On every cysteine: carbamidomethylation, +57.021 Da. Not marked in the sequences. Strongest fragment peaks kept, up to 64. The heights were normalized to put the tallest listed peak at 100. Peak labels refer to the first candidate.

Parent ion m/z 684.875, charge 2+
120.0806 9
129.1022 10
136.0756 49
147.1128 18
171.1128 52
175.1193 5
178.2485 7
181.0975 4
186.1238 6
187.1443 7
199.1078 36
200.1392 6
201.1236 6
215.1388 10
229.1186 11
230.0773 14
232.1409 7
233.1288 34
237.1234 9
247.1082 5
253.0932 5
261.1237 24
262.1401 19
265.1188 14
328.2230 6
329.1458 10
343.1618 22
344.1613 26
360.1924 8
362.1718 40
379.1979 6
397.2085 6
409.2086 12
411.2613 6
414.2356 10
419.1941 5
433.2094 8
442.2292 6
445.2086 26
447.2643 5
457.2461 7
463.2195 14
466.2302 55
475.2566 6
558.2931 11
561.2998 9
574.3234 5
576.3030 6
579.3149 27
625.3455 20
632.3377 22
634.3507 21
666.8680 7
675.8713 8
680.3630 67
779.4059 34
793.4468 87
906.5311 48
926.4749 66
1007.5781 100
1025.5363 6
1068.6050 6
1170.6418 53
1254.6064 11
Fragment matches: y1 (147.1128); y2 (262.1401); y3 (409.2086); y4 (466.2302); y5 (579.3149); y6 (680.3630); y7 (793.4468); y8 (906.5311); y9 (1007.5781); y10 (1170.6418); y11^2 (634.3507); b2 (199.1078); b3 (362.1718); b4 (463.2195); b5 (576.3030); y1-H2O (129.1022); y5-H2O (561.2998); y11-H2O^2 (625.3455); b2-H2O (181.0975); b3-H2O (344.1613); b4-H2O (445.2086); b5-H2O (558.2931); a2 (171.1128); p-H2O^2 (675.8713); internal-TI-CO (187.1443); internal-TI (215.1388); internal-PY-CO (233.1288); internal-YT-CO (237.1234); internal-YT-H2O (247.1082); internal-PY (261.1237); internal-YT (265.1188); internal-TII (328.2230); internal-IGFD (433.2094); internal-PYTI (475.2566); Imm-F (120.0806); Imm-Y (136.0756)
First choice: TPYTIITIGFDK
Confidence: 50%
Competing matches: TPYTIITLGFDK (confidence 50%)
The sequence fits with Ile and with Leu.

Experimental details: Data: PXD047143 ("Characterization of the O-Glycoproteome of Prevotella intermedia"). Species sampled: Prevotella intermedia ATCC 25611 = DSM 20706. Experimental condition: strain: ATCC 25611. The proteins underwent trypsin digestion. Spectrometer: Orbitrap Fusion Lumos.